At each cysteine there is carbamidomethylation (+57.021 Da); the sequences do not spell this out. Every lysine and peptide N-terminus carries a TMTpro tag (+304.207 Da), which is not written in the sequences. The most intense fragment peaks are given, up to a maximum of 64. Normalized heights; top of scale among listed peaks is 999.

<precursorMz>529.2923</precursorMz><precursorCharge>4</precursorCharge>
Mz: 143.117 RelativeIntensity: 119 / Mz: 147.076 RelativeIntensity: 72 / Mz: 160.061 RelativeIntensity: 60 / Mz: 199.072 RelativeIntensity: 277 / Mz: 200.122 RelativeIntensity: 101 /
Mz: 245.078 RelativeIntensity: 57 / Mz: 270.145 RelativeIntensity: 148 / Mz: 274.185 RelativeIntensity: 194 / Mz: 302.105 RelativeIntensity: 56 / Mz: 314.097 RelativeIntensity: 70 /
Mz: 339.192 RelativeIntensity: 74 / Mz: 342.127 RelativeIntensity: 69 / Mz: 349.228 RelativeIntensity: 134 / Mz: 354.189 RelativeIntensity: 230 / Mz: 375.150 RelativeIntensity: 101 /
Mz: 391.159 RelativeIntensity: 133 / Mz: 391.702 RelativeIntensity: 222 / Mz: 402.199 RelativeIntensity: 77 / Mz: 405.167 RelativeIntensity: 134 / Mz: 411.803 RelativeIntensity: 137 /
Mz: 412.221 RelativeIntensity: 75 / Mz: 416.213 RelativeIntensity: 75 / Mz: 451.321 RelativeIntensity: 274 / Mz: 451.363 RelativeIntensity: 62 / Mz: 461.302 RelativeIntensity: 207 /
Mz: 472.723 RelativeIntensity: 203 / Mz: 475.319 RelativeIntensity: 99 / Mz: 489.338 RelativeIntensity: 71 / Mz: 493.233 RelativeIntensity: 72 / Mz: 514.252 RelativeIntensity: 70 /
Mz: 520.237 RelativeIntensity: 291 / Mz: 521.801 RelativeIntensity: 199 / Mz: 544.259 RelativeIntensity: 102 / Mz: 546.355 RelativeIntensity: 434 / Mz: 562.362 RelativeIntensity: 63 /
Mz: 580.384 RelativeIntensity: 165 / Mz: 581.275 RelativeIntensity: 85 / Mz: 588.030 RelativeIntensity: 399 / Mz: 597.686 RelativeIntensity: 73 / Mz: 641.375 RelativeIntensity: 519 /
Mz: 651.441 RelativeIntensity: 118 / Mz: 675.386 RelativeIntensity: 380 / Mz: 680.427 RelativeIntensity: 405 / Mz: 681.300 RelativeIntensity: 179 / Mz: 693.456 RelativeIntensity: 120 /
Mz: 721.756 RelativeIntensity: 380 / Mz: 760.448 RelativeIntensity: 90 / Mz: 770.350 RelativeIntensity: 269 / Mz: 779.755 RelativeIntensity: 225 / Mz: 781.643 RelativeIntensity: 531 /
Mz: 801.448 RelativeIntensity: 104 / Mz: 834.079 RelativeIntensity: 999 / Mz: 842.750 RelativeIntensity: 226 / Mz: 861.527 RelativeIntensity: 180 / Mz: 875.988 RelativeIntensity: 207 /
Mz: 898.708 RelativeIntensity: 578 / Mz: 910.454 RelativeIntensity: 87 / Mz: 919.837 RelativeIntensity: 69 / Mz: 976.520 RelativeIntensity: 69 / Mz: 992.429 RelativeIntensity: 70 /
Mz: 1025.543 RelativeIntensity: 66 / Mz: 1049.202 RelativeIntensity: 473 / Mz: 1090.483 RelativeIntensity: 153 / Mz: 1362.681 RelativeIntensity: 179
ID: LGAVDESLSEETQK [90%]
Monoisotopic mass: 2113.1400 Da
Precursor error: +0.1 ppm
Explained intensity: 12%
Protein: ERO1-like protein alpha (ERO1A, Q96HE7)
Location: 137-150
Order not fixed by the main ion series: L1-G2, V4-D5, E6-S7, S9-E11, T12-Q13
What each peak is: 451.321 y1, 475.319 b2, 546.355 b3, 680.427 y3, 760.448 b5, 976.520 b7, 1025.543 y6

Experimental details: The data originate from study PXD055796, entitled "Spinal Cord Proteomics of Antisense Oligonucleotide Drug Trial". Sample origin: Homo sapiens. The sample: run type: fraction series; material: spinal cord tissue; extract: high-pH reversed-phase peptide fraction; fraction: 56. Digestion enzyme: trypsin. Spectra were acquired by HCD fragmentation; the instrument was Orbitrap Astral.